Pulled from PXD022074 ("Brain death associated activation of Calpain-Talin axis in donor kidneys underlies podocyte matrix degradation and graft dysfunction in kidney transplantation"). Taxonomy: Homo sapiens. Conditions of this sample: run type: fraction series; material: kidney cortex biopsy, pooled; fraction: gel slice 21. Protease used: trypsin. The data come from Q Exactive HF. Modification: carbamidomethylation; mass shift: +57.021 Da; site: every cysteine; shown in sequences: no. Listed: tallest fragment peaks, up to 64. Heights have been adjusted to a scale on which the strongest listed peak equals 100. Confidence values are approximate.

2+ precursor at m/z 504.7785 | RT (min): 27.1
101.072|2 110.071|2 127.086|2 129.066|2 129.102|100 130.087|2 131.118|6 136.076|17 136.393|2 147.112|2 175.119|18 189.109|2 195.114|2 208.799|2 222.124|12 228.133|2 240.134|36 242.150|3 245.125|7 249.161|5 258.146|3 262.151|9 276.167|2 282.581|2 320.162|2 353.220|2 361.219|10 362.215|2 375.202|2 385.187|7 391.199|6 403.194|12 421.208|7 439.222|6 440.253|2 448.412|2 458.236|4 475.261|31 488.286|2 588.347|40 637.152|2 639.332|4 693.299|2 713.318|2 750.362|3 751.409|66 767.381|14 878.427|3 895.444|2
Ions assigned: 175.119 (y1) | 262.151 (y2) | 361.219 (y3) | 475.261 (y4) | 588.347 (y5) | 751.409 (y6) | 440.253 (y7²⁺) | 258.146 (b2) | 421.208 (b3) | 245.125 (y2-NH3) | 458.236 (y4-NH3) | 240.134 (b2-H2O) | 403.194 (b3-H2O) | 228.133 (int(LN)) | 391.199 (int(YLN)) | 136.076 (imm. Y)
Sequence: EKYLNVSR (0.99)
Chemical formula: C44H73N13O14 | From protein: Eukaryotic translation elongation factor 1 epsilon-1 (EEF1E1, O43324) | Protein positions: 137-144 | Measured neutral mass: 1007.542 Da | Residues the ladder does not order: none